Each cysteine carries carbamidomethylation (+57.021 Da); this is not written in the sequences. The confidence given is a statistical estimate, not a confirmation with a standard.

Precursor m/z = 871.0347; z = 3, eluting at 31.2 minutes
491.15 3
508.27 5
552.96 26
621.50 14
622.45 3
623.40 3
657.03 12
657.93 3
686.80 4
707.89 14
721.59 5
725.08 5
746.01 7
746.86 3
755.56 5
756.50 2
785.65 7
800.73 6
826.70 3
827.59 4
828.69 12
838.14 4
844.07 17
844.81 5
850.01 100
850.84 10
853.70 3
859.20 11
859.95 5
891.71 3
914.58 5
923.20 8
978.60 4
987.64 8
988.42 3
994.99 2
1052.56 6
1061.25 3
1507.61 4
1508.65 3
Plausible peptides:
  (pyro)-QTYDM(ox)EQM(ox)QEAHPLRDDFWR [0.99]
Modified residues: cyclisation to pyroglutamate on the N-terminus, oxidation on M5 and oxidation on M8
Elemental formula: C112H159N31O38S2
Monoisotopic mass: 2610.0904 Da
Share of listed intensity explained: 65%
Assignments:
* 491.15 = b4
* 508.27 = y3
* 552.96 = y8^2
* 621.50 = y9^2
* 657.03 = y10^2
* 707.89 = y16^3
* 721.59 = y11^2
* 785.65 = y12^2
* 850.01 = y13-H2O^2
* 859.20 = y13^2 or b14^2
* 923.20 = y14^2
* 978.60 = y15-H2O^2
* 987.64 = y15^2
* 994.99 = b16^2
* 1061.25 = y16^2
* 1507.61 = b12
* 1508.65 = b12+i

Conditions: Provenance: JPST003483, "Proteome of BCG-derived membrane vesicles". Origin (species): Mycobacterium tuberculosis variant bovis BCG. Peptides were generated by digestion with trypsin. Recorded on LTQ Orbitrap Velos Pro. Fragments were measured at unit resolution, so match them within 0.5 m/z.